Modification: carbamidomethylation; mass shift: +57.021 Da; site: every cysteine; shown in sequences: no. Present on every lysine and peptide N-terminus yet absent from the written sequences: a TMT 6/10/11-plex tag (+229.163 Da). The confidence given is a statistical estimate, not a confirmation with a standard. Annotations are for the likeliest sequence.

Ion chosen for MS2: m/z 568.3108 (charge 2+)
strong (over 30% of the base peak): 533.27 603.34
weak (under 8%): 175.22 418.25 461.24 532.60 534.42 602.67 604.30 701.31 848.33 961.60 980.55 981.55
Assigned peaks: 175.22 -> y1 | 533.27 -> b3 | 534.42 -> b3 isotope | 603.34 -> y5 | 604.30 -> y5 isotope | 701.31 -> b5 | 848.33 -> b6 | 961.60 -> b7
Possible identities:
  GMDPAFLR [0.98]
Modifications: only the fixed ones; Matched intensity: 94%; Bond coverage: 4 of 7; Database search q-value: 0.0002; Species: Paratrimastix pyriformis; Order not shown by the fragments: G1-D3, P4-A5

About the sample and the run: Source organism: Paratrimastix pyriformis. Sample details: material: cells; tmt channels: differential centrifugation subcellular fractions (LOPIT). The proteins were cleaved with trypsin. Run on Orbitrap Fusion, fragmented with CID. Expect fragment mass errors of up to 0.5 m/z.